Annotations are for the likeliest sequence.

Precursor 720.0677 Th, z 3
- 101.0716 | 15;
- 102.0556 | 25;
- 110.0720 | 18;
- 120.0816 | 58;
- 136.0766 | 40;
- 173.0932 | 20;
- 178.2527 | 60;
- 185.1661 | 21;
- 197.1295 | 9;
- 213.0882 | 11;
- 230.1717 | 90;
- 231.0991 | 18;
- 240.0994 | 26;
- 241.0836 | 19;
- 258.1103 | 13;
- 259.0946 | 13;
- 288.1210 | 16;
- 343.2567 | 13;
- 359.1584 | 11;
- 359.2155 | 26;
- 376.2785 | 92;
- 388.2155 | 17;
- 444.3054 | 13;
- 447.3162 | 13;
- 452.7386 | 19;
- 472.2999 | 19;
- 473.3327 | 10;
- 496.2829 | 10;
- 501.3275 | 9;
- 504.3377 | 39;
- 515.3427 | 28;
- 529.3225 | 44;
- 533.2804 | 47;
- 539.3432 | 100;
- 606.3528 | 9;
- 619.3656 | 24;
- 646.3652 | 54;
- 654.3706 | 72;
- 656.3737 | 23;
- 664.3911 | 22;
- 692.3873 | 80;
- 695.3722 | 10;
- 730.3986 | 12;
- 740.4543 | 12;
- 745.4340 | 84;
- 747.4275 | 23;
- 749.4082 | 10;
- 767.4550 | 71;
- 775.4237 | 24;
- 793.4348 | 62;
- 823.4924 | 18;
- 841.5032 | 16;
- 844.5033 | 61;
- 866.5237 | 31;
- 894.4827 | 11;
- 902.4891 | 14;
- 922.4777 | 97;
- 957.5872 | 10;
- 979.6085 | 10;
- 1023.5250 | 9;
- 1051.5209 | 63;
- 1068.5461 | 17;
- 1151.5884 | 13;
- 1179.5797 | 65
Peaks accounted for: 101.07 (imm Q); 102.06 (imm E); 136.08 (imm Y); 213.09 (int(TE-H2O)); 230.17 (tag ion); 231.10 (int(TE)); 240.10 (int(EQ-H2O)); 241.08 (int(EE-H2O)); 258.11 (int(EQ)); 259.09 (int(EE)); 359.22 (b1); 376.28 (y1); 444.31 (a2); 472.30 (b2); 501.33 (a3); 529.32 (b3); 539.34 (y2); 654.37 (y3); 664.39 (a4); 692.39 (b4); 767.46 (y4); 775.42 (b5-H2O); 793.43 (b5); 866.52 (y5); 894.48 (a6); 922.48 (b6); 979.61 (y6); 1023.53 (a7); 1051.52 (b7); 1151.59 (a8); 1179.58 (b8)
Peptide: (+229.16)-ELGYTEEQLVIDYK(+229.16) (0.99)
Modified residues: a TMT 6/10/11-plex tag on the N-terminus and a TMT 6/10/11-plex tag on K14 | Formula: C93[13C]8H158N18[15N]2O31 | Calculated mass: 2157.1611 Da | Bonds covered: 13 of 13 | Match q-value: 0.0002 | Protein's organism: Desulfitobacterium hafniense | Measured neutral mass: 2157.181 Da | Order taken from the database: none

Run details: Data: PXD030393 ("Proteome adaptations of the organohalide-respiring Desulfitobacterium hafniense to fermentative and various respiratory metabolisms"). The sample comes from Desulfitobacterium hafniense DCB-2. Sample conditions: strain: DCB-2; material: cells; extract: OFF-Gel peptide fraction; fraction: 01. The sample was digested using trypsin. The instrument in this experiment was Orbitrap Fusion Lumos; ions were fragmented by HCD.